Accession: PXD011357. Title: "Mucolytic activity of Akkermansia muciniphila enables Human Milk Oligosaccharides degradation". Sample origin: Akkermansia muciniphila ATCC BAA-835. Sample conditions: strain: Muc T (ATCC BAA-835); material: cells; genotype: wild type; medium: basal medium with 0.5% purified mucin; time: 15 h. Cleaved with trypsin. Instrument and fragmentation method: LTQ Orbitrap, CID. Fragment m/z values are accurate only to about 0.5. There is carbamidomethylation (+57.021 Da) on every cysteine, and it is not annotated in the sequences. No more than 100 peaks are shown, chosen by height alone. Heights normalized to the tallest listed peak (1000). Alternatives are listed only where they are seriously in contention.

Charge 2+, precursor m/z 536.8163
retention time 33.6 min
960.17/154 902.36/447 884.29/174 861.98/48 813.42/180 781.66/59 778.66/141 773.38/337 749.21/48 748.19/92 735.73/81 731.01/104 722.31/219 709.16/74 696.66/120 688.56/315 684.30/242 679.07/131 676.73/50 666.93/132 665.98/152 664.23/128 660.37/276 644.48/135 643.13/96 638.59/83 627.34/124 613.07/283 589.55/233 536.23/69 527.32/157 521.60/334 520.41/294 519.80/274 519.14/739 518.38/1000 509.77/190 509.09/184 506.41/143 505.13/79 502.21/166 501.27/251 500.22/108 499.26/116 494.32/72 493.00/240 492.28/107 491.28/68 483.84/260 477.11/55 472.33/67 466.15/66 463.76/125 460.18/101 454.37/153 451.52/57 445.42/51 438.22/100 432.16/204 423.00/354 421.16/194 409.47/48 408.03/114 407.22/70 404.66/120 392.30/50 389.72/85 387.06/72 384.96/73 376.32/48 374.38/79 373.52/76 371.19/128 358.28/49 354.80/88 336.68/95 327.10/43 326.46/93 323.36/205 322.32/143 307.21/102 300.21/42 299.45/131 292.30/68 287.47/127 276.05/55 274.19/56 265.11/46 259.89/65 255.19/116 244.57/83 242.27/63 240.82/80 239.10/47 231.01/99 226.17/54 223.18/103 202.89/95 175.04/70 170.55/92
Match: AVELAESILK (0.99)
Elemental formula: C48H85N11O16
Error: +0.4 ppm
Matched intensity: 14%
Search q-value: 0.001
Taxon: Akkermansia muciniphila
Measured neutral mass: 1071.618 Da
Order taken from the database: A5-E6, S7-I8, L9-K10
Matched peaks:
460.18	y4
466.15	b5-H2O
501.27	y9(2+)
613.07	b6
660.37	y6
773.38	y7
813.42	b8
902.36	y8